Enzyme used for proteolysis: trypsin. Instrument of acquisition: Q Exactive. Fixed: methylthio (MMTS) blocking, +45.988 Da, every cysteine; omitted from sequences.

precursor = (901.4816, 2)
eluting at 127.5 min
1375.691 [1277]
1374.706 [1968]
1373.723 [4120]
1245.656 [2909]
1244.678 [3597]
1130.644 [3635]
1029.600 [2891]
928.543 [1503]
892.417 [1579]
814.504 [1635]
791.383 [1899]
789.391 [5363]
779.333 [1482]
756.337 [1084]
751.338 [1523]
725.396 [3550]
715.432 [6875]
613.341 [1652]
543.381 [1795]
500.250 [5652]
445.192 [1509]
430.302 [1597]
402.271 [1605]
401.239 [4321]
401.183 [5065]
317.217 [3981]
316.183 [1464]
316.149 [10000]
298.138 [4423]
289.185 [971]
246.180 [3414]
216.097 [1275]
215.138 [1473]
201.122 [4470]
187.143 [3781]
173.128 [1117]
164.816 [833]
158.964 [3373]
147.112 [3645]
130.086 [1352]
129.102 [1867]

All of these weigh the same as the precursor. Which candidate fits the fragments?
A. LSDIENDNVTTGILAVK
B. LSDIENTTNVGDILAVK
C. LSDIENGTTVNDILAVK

The answer is LSDIENTTNVGDILAVK, option B. Matched b and y ion counts: 10 for A, 14 for B and 10 for C.

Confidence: firm
Peak assignments: 147.112 [y1], 246.180 [y2], 317.217 [y3], 430.302 [y4], 543.381 [y5], 715.432 [y7], 814.504 [y8], 928.543 [y9], 1029.600 [y10], 1130.644 [y11], 1244.678 [y12], 1373.723 [y13], 201.122 [b2], 316.149 [b3], 129.102 [y1-H2O], 130.086 [y1-NH3], 298.138 [b3-H2O], 756.337 [b7-NH3], 173.128 [a2], 216.097 [int(NT)], 445.192 [int(SDIE)]